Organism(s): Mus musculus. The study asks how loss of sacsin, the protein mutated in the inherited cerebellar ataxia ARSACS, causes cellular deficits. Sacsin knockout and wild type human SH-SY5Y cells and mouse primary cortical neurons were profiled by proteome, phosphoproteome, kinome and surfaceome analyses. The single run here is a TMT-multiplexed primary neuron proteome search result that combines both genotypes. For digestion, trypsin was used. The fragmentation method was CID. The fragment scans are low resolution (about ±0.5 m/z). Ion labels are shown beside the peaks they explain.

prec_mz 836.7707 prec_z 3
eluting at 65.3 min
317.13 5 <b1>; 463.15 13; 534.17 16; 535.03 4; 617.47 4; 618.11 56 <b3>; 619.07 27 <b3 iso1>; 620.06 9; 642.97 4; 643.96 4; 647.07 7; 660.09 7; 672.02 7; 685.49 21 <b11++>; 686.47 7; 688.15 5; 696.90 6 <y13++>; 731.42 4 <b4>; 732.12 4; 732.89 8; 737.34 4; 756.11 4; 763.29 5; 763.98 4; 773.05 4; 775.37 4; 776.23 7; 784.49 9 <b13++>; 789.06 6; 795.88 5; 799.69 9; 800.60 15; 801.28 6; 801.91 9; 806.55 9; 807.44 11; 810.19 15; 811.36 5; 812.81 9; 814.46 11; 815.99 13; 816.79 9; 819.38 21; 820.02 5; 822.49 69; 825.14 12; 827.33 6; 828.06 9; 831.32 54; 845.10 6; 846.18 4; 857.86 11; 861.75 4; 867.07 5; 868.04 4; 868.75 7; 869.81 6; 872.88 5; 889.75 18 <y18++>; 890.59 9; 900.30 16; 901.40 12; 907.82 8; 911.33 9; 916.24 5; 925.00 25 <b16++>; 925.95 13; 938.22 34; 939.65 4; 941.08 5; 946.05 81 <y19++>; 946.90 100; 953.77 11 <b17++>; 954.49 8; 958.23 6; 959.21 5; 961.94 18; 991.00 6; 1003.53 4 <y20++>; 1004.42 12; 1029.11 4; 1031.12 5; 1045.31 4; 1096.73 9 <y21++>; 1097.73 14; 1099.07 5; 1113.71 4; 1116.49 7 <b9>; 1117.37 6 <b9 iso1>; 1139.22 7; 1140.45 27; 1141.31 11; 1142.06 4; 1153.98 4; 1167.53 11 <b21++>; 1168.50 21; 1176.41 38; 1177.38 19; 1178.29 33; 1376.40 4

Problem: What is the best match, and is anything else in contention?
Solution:
- [+229.1629]-SWDLGGISAPRPTPALGPGC[+57.0215]NR - very high

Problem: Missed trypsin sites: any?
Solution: No site was missed.